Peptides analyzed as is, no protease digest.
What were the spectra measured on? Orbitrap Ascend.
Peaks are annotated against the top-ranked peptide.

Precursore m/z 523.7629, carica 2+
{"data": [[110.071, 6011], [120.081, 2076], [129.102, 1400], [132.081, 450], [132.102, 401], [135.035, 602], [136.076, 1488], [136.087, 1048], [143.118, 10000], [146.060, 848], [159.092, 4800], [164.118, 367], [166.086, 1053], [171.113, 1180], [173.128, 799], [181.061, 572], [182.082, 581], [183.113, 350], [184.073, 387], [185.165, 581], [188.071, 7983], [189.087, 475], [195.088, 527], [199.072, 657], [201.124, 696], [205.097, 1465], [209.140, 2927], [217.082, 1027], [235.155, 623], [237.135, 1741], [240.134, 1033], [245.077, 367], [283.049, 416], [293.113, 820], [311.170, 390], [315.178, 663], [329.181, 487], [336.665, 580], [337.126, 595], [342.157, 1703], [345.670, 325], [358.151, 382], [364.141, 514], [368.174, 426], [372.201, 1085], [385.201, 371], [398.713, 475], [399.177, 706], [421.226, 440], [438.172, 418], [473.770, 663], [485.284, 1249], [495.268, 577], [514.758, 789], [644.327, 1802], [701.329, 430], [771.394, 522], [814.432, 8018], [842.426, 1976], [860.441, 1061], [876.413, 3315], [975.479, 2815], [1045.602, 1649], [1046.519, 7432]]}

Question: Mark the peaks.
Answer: 205.097 = y1 +W; 342.157 = y2 +H; 399.177 = y3 +G; 876.413 = y7; 975.479 = y8 +V; 171.113 = b2 +AV; 329.181 = b4 +SA; 485.284 = b5 +R; 842.426 = b8 +YGH; 240.134 = b3-H2O; 311.170 = b4-H2O; 143.118 = a2; 814.432 = a8; 514.758 = parent-H2O²⁺; 1046.519 = parent; 195.088 = int(GH); 315.178 = int(SAR); 358.151 = int(YGH); 110.071 = immonium H; 136.076 = immonium Y; 159.092 = immonium W

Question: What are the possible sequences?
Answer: AVSARYGHW - almost certain

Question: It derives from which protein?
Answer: Syntaxin-binding protein 1 (STXBP1, P61764), residues 514 to 522.

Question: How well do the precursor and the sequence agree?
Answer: m/z calculated: 523.7620. Resulting error: +1.8 ppm.

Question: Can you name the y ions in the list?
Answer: y1, y2, y3, y7 and y8.

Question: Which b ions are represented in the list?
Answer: b2, b4, b5 and b8.